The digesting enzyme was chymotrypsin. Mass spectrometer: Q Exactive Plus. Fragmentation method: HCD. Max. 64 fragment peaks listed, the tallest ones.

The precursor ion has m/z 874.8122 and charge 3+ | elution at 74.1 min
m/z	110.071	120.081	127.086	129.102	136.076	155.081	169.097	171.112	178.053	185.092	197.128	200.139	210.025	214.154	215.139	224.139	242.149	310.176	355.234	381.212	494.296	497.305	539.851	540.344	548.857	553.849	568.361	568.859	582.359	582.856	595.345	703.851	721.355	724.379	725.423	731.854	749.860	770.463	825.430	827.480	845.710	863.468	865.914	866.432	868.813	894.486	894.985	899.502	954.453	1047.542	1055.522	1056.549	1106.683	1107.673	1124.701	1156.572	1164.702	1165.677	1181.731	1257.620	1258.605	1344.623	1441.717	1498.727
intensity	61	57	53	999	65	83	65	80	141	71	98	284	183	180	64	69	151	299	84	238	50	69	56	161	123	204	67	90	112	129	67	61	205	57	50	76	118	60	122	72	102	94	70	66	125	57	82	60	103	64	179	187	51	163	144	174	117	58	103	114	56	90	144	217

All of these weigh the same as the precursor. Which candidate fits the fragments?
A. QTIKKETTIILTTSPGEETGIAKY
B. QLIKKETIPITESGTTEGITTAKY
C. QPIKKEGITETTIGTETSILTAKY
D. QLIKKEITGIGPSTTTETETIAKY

QLIKKEITGIGPSTTTETETIAKY, option D. Matched fragment ions of the b and y series: 3 for A, 4 for B, 3 for C and 18 for D.

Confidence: firm
Interpreted peaks: 310.176 [y2+] | 200.139 [int(AK)] | 381.212 [y3+] | 1498.727 [y14+] | 721.355 [y13++] | 553.849 [b10-H2O++] | 1056.549 [b20-NH3++] | 214.154 [a2+] | 1055.522 [y9+] | 1156.572 [y10+] | 1107.673 [b10-NH3+] | 242.149 [b2+] | 1441.717 [y13+] | 1124.701 [b10+] | 582.856 [b11-NH3++] | 868.813 [precursor-H2O+++] | 825.430 [y7+] | 749.860 [y14++] | 1164.702 [b11-NH3+] | 1257.620 [y11+] | 582.359 [b11-H2O++] | 1181.731 [b11+] | 197.128 [int(IT-H2O)] | 355.234 [b3+] | 155.081 [int(GP)] | 171.112 [int(GI)] | 185.092 [int(PS)] | 224.139 [b2-H2O+] | 497.305 [b9-H2O++] | 595.345 [y5+] | 136.076 [immonium Y] | 215.139 [int(IT)] | 899.502 [b17++] | 724.379 [y6+] | 127.086 [int(GP-CO)] | 1106.683 [b10-H2O+] | 494.296 [y4+] | 725.423 [b14-NH3++]